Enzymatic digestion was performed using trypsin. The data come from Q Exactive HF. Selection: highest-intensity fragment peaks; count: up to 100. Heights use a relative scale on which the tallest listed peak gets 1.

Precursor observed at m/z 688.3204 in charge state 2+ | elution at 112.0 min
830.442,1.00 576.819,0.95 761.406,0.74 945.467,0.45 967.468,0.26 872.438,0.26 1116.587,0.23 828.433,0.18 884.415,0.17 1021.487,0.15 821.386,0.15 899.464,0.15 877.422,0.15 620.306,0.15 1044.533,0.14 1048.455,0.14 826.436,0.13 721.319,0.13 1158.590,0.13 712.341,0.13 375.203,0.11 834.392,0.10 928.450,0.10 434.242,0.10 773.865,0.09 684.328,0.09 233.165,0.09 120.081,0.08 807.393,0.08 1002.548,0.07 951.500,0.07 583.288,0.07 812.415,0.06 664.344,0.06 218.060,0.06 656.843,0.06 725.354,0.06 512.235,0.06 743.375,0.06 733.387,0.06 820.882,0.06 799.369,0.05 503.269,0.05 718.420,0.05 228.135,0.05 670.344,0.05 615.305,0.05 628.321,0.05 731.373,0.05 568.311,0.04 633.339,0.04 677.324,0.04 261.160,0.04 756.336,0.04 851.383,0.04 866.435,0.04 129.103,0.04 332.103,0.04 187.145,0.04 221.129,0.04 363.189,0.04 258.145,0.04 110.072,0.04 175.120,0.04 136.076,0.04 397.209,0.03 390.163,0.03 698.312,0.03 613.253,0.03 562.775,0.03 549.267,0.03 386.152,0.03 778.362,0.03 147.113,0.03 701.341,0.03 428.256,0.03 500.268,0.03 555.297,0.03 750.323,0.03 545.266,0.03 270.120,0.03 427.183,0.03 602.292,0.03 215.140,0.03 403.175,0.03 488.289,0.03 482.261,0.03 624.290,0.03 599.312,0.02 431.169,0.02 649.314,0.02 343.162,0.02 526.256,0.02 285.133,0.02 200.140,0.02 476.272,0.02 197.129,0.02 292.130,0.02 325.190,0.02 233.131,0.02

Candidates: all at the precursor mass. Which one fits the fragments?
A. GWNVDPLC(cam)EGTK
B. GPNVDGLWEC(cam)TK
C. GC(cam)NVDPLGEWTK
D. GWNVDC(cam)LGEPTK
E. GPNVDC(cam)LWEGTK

Option C. Compare the matched b and y ions: 1 for A, 1 for B, 12 for C, 1 for D and 4 for E.

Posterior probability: 99%
What each peak is: 830.442 [y7] | 945.467 [y8] | 620.306 [y5] | 1044.533 [y9] | 1158.590 [y10] | 928.450 [y8-NH3] | 434.242 [y3] | 583.288 [internal PLGEW] | 218.060 [b2] | 733.387 [y6] | 756.336 [b7] | 129.103 [y1-H2O] | 332.103 [b3] | 397.209 [internal PLGE] | 147.113 [y1] | 545.266 [y4-H2O] | 602.292 [y5-H2O] | 403.175 [a4] | 431.169 [b4]